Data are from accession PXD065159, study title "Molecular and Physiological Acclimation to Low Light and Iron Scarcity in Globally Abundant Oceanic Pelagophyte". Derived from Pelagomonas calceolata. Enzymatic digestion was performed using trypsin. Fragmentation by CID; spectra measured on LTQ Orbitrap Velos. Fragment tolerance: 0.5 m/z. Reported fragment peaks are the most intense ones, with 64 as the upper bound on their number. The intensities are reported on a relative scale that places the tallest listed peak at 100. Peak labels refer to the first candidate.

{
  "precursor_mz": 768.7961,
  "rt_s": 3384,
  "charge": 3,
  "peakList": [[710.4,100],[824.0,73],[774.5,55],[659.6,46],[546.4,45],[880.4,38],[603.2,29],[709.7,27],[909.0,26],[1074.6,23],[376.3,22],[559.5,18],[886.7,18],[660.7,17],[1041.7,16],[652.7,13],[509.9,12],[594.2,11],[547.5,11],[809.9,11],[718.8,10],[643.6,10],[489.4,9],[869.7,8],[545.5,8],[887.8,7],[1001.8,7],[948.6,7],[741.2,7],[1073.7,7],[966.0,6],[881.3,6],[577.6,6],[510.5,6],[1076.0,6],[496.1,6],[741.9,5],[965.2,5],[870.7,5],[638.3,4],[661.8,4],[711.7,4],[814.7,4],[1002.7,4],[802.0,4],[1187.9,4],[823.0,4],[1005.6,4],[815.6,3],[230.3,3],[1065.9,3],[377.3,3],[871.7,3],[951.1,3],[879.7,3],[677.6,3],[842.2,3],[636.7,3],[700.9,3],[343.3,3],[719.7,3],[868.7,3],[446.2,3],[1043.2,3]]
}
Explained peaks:
659.6 y(4)
546.4 y(3)
880.4 b(12)^2
603.2 b(7)^2
709.7 b(9)^2
376.3 y(1)
559.5 b(6)^2
886.7 y(6)
660.7 y(4) isotope
652.7 b(8)^2
509.9 b(5)^2
594.2 b(7)-H2O^2 or y(9)^2
547.5 y(3) isotope
489.4 y(2)
869.7 y(6)-NH3
887.8 y(6) isotope
965.2 b(14)^2
870.7 y(6)-NH3 isotope
1187.9 y(9)
377.3 y(1) isotope
868.7 y(6)-H2O
446.2 b(2)
Peptide candidates:
1) [TMT6plex]-SEK[TMT6plex]SQVSVDQVLGIK[TMT6plex], confident
Calculated mass: 2303.3669 Da
Bond coverage: 10 of 14
Species: Pelagomonas calceolata
Precursor neutral mass: 2303.366 Da
Residues whose order the peaks leave open: S1-E2, K3-Q5, Q10-V11